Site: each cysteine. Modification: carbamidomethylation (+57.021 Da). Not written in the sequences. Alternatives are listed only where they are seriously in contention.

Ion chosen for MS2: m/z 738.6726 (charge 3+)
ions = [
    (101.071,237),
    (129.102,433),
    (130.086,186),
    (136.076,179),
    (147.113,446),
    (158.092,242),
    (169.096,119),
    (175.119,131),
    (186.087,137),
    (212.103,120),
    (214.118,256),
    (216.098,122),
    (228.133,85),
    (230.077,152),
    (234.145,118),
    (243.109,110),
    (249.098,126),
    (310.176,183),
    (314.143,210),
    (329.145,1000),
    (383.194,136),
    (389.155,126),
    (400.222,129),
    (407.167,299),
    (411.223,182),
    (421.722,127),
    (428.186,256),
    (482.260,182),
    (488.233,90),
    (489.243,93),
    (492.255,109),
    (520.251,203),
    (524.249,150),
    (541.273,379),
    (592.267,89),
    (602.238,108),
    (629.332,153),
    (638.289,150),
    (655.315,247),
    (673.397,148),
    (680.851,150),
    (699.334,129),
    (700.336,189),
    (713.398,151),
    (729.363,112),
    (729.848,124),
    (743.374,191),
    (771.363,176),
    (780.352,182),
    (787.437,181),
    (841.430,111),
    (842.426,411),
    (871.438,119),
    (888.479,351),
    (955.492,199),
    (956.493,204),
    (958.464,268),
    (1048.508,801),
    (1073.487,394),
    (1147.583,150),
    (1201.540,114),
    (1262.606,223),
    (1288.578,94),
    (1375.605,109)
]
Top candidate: NAQNINPSSSQN(deam)SQNFATYK
Match confidence: confident
Runners-up: n/a
PTMs: deamidation on N12 | Chemical formula: C92H140N28O36 | Calculated mass: 2212.9985 Da | Intensity explained: 43% | Cleavages seen: 17 of 19 | Protein's organism: Mus musculus | Observed mass: 2212.996 Da
Fragment ions: Imm-Q = 101.071, y(1)-H2O = 129.102, y(1)-NH3 = 130.086, Imm-Y = 136.076, y(1) = 147.113, a(2) = 158.092, b(2) = 186.087, y(2) = 310.176, b(3) = 314.143, y(3) = 411.223, b(4) = 428.186, y(4) = 482.260, b(5)-NH3 = 524.249, b(5) = 541.273, y(10)-H2O^2 = 592.267, internal-PSSSQN(deam) = 602.238, y(5) = 629.332, b(6)-NH3 = 638.289, b(6) = 655.315, y(6) = 743.374, y(14)^2 = 780.352, y(7) = 871.438, y(8) = 958.464, y(9) = 1073.487, y(10) = 1201.540, y(11) = 1288.578, y(12) = 1375.605

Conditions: organism=Mus musculus. Recorded for this sample: genotype: wild type; material: forebrain; extract: integral membrane fraction (carbonate-extracted); time: adult. Proteins were subjected to digestion with trypsin.